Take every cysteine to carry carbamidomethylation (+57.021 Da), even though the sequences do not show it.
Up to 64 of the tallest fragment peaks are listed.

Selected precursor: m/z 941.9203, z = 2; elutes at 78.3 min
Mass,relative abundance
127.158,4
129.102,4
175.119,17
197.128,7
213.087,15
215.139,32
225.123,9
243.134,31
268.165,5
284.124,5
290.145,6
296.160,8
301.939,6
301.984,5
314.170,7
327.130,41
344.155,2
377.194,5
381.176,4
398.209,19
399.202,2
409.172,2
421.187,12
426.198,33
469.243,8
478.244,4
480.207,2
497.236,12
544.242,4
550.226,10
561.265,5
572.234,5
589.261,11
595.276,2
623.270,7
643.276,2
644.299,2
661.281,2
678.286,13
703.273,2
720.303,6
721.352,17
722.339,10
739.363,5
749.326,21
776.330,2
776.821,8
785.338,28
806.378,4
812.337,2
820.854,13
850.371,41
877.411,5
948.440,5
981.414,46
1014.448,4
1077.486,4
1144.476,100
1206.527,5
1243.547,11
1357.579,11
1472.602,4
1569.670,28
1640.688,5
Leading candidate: EIAPDNVYMTAQEMDR (confident)
Modified residues: none | Elemental formula: C78H123N21O29S2 | Calculated monoisotopic mass: 1881.8237 Da | Error: +1.2 ppm | Neutral mass: 1881.826 Da | Order not shown by the fragments: E1-I2
Fragment annotation:
- y1, 175.119
- internal PD, 213.087
- a2, 215.139
- b2-H2O, 225.123
- b2, 243.134
- internal APD, 284.124
- y2, 290.145
- b3-H2O, 296.160
- b3, 314.170
- internal PDN, 327.130
- y3, 421.187
- internal PDNV, 426.198
- y4, 550.226
- internal PDNVY, 589.261
- b6-NH3, 623.270
- y5, 678.286
- internal PDNVYM, 720.303
- b7-H2O, 721.352
- b7-NH3, 722.339
- b7, 739.363
- y6, 749.326
- y13-H2O^2+, 776.330
- y13-NH3^2+, 776.821
- y13^2+, 785.338
- y14-NH3^2+, 812.337
- y14^2+, 820.854
- y7, 850.371
- y8, 981.414
- y9, 1144.476
- y10, 1243.547
- y11, 1357.579
- y12, 1472.602
- y13, 1569.670
- y14, 1640.688

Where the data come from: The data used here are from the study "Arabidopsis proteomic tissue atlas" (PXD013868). The sample was taken from Arabidopsis thaliana. Experimental condition: strain: Columbia-0; genotype: wild type. For digestion, trypsin was used. Fragment spectra were generated by HCD and measured on Q Exactive HF.